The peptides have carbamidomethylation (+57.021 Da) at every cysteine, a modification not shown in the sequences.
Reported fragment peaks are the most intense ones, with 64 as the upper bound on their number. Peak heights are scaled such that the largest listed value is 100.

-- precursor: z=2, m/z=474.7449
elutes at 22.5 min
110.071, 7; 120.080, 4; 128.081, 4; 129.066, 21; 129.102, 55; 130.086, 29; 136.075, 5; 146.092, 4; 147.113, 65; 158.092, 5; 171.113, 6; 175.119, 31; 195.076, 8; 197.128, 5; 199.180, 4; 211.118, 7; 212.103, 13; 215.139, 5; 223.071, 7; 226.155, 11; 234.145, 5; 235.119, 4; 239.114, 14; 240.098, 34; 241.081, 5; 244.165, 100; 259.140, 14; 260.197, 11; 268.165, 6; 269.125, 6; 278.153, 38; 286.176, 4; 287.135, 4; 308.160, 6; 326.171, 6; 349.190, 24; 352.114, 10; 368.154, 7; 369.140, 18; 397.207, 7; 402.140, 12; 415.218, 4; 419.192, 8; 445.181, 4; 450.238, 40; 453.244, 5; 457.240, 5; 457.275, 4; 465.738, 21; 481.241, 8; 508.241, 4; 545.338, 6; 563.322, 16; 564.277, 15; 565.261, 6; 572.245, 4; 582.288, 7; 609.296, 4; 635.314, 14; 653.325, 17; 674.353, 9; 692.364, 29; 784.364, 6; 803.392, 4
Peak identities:
y1 +K: 147.113
y2 +M: 278.153
y3 +A: 349.190
y4 +T: 450.238
y5 +L: 563.322
y6 +Q(deam): 692.364
y1-H2O: 129.102
y1-NH3: 130.086
y6-H2O: 674.353
y7-NH3: 803.392
b2-H2O: 239.114
b2-NH3: 240.098
b3-H2O: 368.154
b3-NH3: 369.140
b4-H2O: 481.241
b5-H2O: 582.288
b6-H2O: 653.325
b7-H2O: 784.364
parent-H2O(2+): 465.738
int(LT-H2O): 197.128
int(LT): 215.139
int(LTA-H2O): 268.165
int(LTA): 286.176
int(Q(deam)LTA): 415.218
Match: QQQ(deam)LTAMK (0.99)
Modifications: deamidation on Q3; Elemental formula: C39H69N11O14S; Calculated monoisotopic mass: 947.4746 Da; Precursor error: +0.7 ppm; Intensity explained: 53%

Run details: The sample comes from Homo sapiens. Sample details: clinical group: histologically normal; time: adult; material: prostate; extract: basic reversed-phase peptide fractionation; method: basic reversed-phase fractionation, LTQ Orbitrap Elite; fraction: 17. Cleavage enzyme: trypsin. Frag. method: HCD.